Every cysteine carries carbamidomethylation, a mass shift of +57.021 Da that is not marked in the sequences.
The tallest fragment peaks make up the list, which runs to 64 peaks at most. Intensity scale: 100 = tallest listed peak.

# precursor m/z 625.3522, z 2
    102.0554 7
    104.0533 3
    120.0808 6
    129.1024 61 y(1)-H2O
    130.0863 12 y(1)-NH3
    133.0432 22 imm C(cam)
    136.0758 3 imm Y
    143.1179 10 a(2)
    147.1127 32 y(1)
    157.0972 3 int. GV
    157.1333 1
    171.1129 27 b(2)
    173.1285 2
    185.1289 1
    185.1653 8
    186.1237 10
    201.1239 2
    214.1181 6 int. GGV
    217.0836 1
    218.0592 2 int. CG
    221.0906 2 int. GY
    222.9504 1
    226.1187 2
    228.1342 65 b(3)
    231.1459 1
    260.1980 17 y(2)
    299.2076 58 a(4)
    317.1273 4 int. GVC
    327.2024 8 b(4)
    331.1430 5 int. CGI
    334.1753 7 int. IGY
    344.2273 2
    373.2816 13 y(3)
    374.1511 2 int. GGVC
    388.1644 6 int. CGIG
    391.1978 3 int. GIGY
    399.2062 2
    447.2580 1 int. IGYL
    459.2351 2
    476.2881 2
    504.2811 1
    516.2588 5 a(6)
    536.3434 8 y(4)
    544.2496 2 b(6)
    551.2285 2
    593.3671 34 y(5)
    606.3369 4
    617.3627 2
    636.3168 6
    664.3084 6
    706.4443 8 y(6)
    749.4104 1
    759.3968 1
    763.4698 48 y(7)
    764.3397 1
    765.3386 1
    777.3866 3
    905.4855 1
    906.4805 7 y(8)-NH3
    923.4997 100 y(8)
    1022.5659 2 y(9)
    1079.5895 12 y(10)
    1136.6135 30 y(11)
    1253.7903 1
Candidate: LGGVCGIGYLLK (confident, 99%)
Formula: C57H96N14O15S
Theoretical neutral mass: 1248.6900 Da
Error: -0.1 ppm
Matched intensity: 88%
Cleavages seen: 11 of 11
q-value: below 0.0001
Source protein: Putative amidophosphoribosyltransferase (NVIE_0759, A0A060HP51)
Taxon: Nitrososphaera viennensis
Neutral mass: 1248.690 Da
Order taken from the database: none

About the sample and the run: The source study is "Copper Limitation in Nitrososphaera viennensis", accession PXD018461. The sample under study is from Nitrososphaera viennensis EN76. Recorded for this sample: strain: EN76; material: cells; treatment: copper limitation (TETA chelator); time: 13 days; extract: TRIzol protein extract. Proteins were cut into peptides with trypsin. Mass spectrometer: Q Exactive Plus. Fragment m/z values are singly charged equivalents where a charge could be assigned, and as recorded otherwise.